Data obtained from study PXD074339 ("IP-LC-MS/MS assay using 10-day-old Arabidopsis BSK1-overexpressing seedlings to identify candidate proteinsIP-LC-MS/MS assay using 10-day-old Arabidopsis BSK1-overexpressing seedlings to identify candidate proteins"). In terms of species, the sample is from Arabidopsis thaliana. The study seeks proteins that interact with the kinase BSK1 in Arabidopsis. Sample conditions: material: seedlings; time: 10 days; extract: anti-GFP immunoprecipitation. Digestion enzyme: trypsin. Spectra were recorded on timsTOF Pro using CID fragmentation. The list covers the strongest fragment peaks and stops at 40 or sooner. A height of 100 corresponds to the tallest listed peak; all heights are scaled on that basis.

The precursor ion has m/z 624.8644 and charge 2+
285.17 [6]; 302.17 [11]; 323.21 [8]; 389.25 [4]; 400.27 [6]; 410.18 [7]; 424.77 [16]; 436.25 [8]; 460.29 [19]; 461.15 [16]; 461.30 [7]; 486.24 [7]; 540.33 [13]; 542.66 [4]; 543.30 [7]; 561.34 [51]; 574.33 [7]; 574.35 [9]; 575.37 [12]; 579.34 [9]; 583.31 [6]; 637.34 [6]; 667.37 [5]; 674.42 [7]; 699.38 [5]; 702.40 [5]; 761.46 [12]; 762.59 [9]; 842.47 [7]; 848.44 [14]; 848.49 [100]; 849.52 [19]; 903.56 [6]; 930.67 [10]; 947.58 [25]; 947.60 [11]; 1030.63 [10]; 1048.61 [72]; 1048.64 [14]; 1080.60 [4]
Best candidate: TVTVSSLTAGK[Carbamidomethyl]K (confidence 70%)
Observed mass: 1247.714 Da
Labelled peaks: 302.17 b3+, 389.25 y3+, 460.29 y4+, 543.30 b11-NH3++, 561.34 y5+, 674.42 y6+, 761.46 y7+, 842.47 b9-H2O+, 848.49 y8+, 1048.61 y10+